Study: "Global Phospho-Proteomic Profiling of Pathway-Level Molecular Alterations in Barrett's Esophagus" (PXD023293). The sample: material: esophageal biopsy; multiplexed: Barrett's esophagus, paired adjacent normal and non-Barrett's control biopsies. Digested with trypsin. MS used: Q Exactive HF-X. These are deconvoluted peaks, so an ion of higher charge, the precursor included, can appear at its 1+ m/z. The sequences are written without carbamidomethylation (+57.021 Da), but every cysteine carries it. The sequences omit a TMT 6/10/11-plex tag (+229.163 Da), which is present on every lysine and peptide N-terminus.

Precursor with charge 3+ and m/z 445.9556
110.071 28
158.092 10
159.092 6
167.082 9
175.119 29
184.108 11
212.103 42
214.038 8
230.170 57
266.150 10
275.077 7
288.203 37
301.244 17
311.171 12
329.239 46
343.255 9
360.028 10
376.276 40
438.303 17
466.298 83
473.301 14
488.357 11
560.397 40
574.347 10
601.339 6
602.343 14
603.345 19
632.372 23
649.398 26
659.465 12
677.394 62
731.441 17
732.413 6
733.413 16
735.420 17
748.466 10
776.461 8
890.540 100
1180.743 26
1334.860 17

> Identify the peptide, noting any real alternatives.
VHPNVLAK
How sure: secure

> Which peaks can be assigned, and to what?
y1 at 376.276, y3 at 560.397, y4 at 659.465, b1 at 329.239, b2 at 466.298, b4 at 677.394, b5 at 776.461, a1 at 301.244, a2 at 438.303, a4 at 649.398, a5 at 748.466, int(PNV) at 311.171, H immonium at 110.071, cleaved tag at 230.170

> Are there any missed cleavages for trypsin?
No site was missed.

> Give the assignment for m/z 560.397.
The ion y3 accounts for m/z 560.397: the last 3 residues (LAK), charge 1+.

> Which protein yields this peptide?
Pseudouridylate synthase RPUSD4, mitochondrial (RPUSD4, Q96CM3), residues 86 to 93.

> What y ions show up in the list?
y1, y3 and y4.